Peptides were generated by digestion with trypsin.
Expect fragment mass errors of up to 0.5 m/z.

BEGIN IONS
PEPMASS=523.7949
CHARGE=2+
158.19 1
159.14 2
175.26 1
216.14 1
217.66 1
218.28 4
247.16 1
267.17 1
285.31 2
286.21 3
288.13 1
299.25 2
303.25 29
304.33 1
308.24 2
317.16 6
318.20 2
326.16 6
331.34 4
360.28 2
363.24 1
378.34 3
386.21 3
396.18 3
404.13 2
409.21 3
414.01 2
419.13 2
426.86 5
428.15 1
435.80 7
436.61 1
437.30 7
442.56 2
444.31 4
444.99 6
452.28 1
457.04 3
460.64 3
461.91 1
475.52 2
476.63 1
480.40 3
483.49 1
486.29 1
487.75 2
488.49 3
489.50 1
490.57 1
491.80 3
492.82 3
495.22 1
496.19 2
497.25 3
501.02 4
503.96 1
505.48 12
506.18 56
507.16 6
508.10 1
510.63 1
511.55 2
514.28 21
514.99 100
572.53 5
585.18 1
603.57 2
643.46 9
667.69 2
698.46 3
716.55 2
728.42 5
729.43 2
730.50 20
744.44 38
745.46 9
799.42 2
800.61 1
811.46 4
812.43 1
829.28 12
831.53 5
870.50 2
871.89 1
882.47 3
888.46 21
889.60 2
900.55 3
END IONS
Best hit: SAGTSAQLIAK, near certain, 99%
Modified residues: none; Chemical formula: C44H79N13O16; Intensity explained: 41%; Cleavages seen: 9 of 10
Ions assigned:
218.28 y2
299.25 b4-H2O
317.16 b4
331.34 y3
386.21 b5-H2O
444.31 y4
514.99 p-H2O++
572.53 y5
643.46 y6
698.46 b8-H2O
716.55 b8
730.50 y7
811.46 b9-H2O
829.28 b9
831.53 y8
882.47 b10-H2O
888.46 y9
889.60 y9 isotope
900.55 b10